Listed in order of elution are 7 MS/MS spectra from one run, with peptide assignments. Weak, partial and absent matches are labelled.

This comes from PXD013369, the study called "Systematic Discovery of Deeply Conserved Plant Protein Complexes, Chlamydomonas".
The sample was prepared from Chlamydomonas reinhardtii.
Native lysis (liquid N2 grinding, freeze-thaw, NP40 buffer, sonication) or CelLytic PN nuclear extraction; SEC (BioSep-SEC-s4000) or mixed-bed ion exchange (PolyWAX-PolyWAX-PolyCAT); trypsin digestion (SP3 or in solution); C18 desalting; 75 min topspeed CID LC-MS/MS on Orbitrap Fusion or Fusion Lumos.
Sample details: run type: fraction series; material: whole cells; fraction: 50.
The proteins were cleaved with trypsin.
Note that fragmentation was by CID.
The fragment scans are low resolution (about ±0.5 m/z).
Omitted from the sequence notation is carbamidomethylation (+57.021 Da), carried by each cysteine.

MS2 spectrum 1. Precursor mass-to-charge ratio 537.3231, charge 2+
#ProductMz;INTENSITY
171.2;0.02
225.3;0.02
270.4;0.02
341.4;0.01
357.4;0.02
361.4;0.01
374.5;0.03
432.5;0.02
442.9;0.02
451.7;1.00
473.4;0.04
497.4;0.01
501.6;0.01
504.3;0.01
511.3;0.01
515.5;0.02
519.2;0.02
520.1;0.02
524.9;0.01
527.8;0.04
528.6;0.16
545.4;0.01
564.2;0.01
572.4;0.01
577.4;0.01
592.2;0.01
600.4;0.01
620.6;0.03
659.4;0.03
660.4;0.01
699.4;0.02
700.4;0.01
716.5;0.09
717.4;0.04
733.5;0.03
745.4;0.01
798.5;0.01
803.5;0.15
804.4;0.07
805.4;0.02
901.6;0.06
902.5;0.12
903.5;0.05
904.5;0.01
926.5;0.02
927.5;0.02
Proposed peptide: VAVSGSVVVQK as its M+1 isotope (secure)
PTMs: none
Taxon: Chlamydomonas reinhardtii
Measured neutral mass: 1072.632 Da (M+1 peak)
Fragment ions: 270.4 is b(3), 442.9 is y(9)-18(2+), 451.7 is y(9)(2+), 473.4 is y(4), 527.8 is precursor-18(2+), 528.6 is precursor-17(2+), 659.4 is y(6), 660.4 is y(6) M+1, 716.5 is y(7), 717.4 is y(7) M+1, 803.5 is y(8), 804.4 is y(8) M+1, 902.5 is y(9), 903.5 is y(9) M+1

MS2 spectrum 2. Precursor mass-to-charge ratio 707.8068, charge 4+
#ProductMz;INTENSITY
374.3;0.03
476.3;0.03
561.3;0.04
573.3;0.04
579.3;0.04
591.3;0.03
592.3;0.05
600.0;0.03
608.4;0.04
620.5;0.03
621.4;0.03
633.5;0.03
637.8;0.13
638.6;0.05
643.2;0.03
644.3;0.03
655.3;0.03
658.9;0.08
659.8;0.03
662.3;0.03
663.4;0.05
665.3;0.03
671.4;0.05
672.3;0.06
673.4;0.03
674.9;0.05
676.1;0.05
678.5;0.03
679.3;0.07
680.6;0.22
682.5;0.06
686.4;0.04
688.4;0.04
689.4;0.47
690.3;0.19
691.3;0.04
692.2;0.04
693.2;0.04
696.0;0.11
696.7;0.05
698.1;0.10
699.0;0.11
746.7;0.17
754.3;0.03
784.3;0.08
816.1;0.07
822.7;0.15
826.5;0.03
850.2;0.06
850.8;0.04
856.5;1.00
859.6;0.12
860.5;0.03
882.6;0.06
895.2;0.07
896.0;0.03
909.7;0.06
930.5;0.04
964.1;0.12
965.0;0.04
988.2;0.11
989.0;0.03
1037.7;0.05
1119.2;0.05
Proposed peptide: TCTDIYVDAASGSDKQDHSYESSYK as its M+1 isotope (secure)
PTMs: only the fixed ones
Taxon: Chlamydomonas reinhardtii
Measured neutral mass: 2827.198 Da (M+1 peak)
Fragment ions: 591.3 is b(5), 746.7 is y(20)(3+), 754.3 is b(6), 822.7 is y(22)(3+), 856.5 is y(23)(3+) or b(16)(2+), 859.6 is y(15)(2+), 930.5 is y(17)(2+), 988.2 is y(18)(2+)

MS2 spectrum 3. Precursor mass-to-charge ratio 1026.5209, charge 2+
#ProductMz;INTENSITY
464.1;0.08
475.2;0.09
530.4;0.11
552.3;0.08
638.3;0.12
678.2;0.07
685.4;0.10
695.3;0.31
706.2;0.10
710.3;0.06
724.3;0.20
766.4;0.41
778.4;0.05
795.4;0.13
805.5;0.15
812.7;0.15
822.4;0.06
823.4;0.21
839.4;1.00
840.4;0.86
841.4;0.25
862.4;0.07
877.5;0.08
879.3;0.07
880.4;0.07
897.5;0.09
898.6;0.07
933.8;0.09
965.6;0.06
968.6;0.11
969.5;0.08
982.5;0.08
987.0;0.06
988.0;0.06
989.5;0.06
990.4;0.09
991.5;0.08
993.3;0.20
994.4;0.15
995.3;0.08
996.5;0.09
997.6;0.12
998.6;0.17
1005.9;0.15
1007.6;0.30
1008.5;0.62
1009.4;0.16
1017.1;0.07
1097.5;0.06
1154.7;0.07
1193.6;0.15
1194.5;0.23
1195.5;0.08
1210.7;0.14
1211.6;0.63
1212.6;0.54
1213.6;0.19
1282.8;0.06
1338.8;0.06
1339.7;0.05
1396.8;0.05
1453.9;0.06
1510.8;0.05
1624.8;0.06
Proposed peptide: ALLEGGGGGGAGGAGEPGPSAAALR as its M+2 isotope (probable)
PTMs: none
Taxon: Chlamydomonas reinhardtii
Measured neutral mass: 2051.027 Da (M+2 peak)
Fragment ions: 685.4 is y(7), 724.3 is y(8)-18, 812.7 is y(21)(2+), 839.4 is y(9), 879.3 is b(12)-18, 897.5 is b(12), 933.8 is y(23)(2+), 968.6 is y(10), 969.5 is y(10) M+1, 990.4 is y(24)(2+), 997.6 is a(14), 1007.6 is b(14)-18 or y(11)-18, 1193.6 is b(16)-18 or y(14)-17, 1210.7 is y(14), 1211.6 is b(16), 1212.6 is b(16) M+1, 1338.8 is y(16), 1339.7 is y(16) M+1

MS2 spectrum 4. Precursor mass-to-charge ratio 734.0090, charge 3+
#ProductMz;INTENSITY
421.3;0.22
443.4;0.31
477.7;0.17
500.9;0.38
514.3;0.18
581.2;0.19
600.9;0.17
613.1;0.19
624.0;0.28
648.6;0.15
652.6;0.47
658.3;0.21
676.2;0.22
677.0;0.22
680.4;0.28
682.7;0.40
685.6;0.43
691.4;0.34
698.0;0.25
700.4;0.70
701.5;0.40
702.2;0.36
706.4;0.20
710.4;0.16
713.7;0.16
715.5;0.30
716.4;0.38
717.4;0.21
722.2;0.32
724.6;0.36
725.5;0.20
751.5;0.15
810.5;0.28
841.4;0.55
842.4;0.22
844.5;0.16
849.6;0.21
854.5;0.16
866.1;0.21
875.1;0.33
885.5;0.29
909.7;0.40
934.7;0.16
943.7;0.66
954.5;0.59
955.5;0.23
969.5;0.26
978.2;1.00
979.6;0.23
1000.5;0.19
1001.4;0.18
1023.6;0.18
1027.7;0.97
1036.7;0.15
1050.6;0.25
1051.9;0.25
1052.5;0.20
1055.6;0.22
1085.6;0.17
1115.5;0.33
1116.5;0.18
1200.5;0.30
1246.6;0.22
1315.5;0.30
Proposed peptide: PGCHEFLLMDDGKWMHVK (secure)
PTMs: only the fixed ones
Measured neutral mass: 2199.005 Da
Peptide ends: one end was not made by the enzyme
Fragment ions: 421.3 is b(7)(2+), 443.4 is y(7)(2+), 477.7 is b(8)(2+), 500.9 is y(8)(2+) or b(13)(3+), 514.3 is y(4), 581.2 is b(5), 600.9 is b(10)(2+), 624.0 is y(10)(2+), 652.6 is b(16)(3+), 658.3 is b(11)(2+), 680.4 is y(11)(2+), 682.7 is y(16)(3+), 685.6 is b(17)(3+), 700.4 is y(5), 701.5 is y(5) M+1, 810.5 is y(13)(2+) or y(6)-18, 841.4 is b(7), 842.4 is b(7) M+1, 866.1 is y(14)-18(2+), 875.1 is y(14)(2+), 885.5 is y(7), 909.7 is b(15)(2+), 943.7 is y(15)(2+), 954.5 is b(8), 955.5 is b(8) M+1, 978.2 is b(16)(2+), 1000.5 is y(8), 1023.6 is y(16)(2+), 1027.7 is b(17)(2+), 1085.6 is b(9), 1115.5 is y(9), 1116.5 is y(9) M+1, 1200.5 is b(10), 1246.6 is y(10), 1315.5 is b(11)

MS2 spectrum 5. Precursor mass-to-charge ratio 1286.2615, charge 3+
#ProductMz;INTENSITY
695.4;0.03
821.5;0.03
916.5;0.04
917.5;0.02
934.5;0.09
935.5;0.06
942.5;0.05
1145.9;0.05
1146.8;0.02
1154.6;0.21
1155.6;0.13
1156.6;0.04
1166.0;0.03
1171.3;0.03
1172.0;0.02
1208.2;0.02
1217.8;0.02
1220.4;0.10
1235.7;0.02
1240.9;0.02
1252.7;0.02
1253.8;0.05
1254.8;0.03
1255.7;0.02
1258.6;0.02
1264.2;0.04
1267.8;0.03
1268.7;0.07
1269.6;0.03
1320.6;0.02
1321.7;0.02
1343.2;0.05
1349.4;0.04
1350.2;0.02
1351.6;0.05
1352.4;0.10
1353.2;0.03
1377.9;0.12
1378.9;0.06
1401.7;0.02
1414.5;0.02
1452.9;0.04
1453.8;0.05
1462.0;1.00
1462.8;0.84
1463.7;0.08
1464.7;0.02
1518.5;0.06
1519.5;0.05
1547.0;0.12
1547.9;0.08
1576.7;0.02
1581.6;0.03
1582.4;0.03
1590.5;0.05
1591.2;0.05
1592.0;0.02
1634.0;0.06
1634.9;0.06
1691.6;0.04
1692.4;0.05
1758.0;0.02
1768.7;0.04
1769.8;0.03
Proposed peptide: VVYLDSSGLPAGGGGGGAGALEASCHDFVPDSCPPGTAPR as its M+1 isotope (probable)
PTMs: only the fixed ones
Taxon: Chlamydomonas reinhardtii
Measured neutral mass: 3855.763 Da (M+1 peak)
Fragment ions: 695.4 is y(7), 821.5 is b(8), 916.5 is b(9)-18, 917.5 is b(9)-18 M+1, 934.5 is b(9), 935.5 is b(9) M+1, 942.5 is y(9), 1154.6 is y(11), 1155.6 is y(11) M+1, 1253.8 is y(12), 1254.8 is y(12) M+1, 1320.6 is y(27)(2+), 1349.4 is y(28)(2+), 1351.6 is b(29)(2+), 1377.9 is y(29)(2+), 1462.0 is y(31)(2+), 1518.5 is y(32)(2+), 1547.0 is y(33)(2+), 1590.5 is y(34)(2+), 1634.0 is y(35)(2+), 1691.6 is y(36)(2+)

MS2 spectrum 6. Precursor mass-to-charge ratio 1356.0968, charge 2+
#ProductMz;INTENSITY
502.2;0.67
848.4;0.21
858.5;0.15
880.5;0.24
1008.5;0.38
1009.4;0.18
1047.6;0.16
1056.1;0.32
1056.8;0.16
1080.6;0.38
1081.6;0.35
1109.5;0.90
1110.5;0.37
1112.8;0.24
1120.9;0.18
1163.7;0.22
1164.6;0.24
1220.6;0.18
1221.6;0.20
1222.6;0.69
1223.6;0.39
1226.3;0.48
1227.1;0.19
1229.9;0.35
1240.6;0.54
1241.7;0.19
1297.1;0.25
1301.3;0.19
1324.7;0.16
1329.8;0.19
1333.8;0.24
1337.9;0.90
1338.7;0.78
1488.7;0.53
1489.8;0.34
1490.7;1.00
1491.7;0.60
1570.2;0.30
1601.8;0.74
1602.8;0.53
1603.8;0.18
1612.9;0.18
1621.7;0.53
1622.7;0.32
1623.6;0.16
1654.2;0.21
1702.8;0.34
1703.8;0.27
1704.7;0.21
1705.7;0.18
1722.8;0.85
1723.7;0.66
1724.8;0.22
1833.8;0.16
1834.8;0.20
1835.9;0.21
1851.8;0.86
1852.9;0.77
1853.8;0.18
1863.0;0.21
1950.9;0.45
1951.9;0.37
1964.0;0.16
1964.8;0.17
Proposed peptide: MQNLICVETMMHLTCTNMPEEK as its M+1 isotope (secure)
PTMs: only the fixed ones
Taxon: Chlamydomonas reinhardtii
Measured neutral mass: 2710.179 Da (M+1 peak)
Fragment ions: 502.2 is y(4), 848.4 is y(7), 1008.5 is y(8), 1009.4 is y(8) M+1, 1056.1 is y(17)(2+), 1109.5 is y(9), 1110.5 is y(9) M+1, 1112.8 is y(18)(2+), 1220.6 is b(10), 1222.6 is y(10), 1223.6 is y(10) M+1, 1226.3 is y(20)(2+), 1488.7 is b(12), 1489.8 is b(12) M+1, 1490.7 is y(12), 1491.7 is y(12) M+1, 1601.8 is b(13), 1602.8 is b(13) M+1, 1621.7 is y(13), 1622.7 is y(13) M+1, 1702.8 is b(14), 1703.8 is b(14) M+1, 1722.8 is y(14), 1723.7 is y(14) M+1, 1833.8 is y(15)-18, 1851.8 is y(15), 1852.9 is y(15) M+1, 1863.0 is b(15), 1950.9 is y(16), 1951.9 is y(16) M+1, 1964.0 is b(16), 1964.8 is b(16) M+1

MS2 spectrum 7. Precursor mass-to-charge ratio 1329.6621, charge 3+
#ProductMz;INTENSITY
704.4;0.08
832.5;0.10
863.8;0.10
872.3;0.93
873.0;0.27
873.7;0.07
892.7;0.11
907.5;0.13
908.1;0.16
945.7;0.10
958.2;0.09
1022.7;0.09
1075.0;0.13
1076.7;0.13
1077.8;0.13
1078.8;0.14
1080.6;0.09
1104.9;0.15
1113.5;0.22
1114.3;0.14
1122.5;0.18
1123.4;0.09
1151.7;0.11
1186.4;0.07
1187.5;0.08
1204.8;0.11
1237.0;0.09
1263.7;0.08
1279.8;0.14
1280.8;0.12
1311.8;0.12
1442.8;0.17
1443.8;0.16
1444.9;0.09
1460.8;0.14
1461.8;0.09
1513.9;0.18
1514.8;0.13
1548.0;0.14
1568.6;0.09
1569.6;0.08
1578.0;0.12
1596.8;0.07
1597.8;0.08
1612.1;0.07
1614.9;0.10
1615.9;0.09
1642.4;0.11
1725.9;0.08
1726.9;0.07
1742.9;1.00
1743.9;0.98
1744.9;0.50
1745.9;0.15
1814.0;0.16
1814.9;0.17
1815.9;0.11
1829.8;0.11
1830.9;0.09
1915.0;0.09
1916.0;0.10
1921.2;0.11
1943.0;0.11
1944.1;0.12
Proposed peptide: ATGLALHEVGMAQYATSQLQTAPGQQQQMLQQMNALK as its M+2 isotope (outside chance); or ATGLALHEVGMAQYATSQLQ[+0.9840]TAPGQQQQMLQQMNALK as its M+1 isotope (outside chance); or ATGLALHEVGMAQYATSQLQTAPGQ[+0.9840]QQQMLQQMNALK as its M+1 isotope (outside chance); or ATGLALHEVGMAQYATSQ[+0.9840]LQTAPGQQQQMLQQMNALK as its M+1 isotope (outside chance)
A deamidated peptide is hard to tell from a heavier isotope of the unmodified one.
Measured neutral mass: 3985.964 Da (M+2 peak)
Fragment ions for the leading candidate: 704.4 is y(6), 832.5 is y(7), 872.3 is y(15)(2+), 892.7 is b(9), 945.7 is y(8), 958.2 is y(17)(2+), 1076.7 is y(9), 1077.8 is b(21)-18(2+), 1078.8 is y(19)(2+), 1080.6 is b(11), 1122.5 is b(22)(2+), 1151.7 is b(12), 1186.4 is y(21)(2+), 1204.8 is y(10), 1237.0 is y(22)(2+), 1279.8 is b(13), 1280.8 is b(13) M+1, 1442.8 is b(14), 1460.8 is y(12), 1461.8 is y(12) M+1, 1513.9 is b(15), 1514.8 is b(15) M+1, 1614.9 is b(16), 1615.9 is b(16) M+1, 1725.9 is y(15)-17, 1726.9 is y(15)-17 M+1, 1742.9 is y(15), 1743.9 is y(15) M+1, 1814.0 is y(16), 1814.9 is y(16) M+1, 1915.0 is y(17), 1916.0 is y(17) M+1, 1943.0 is b(19), 1944.1 is b(19) M+1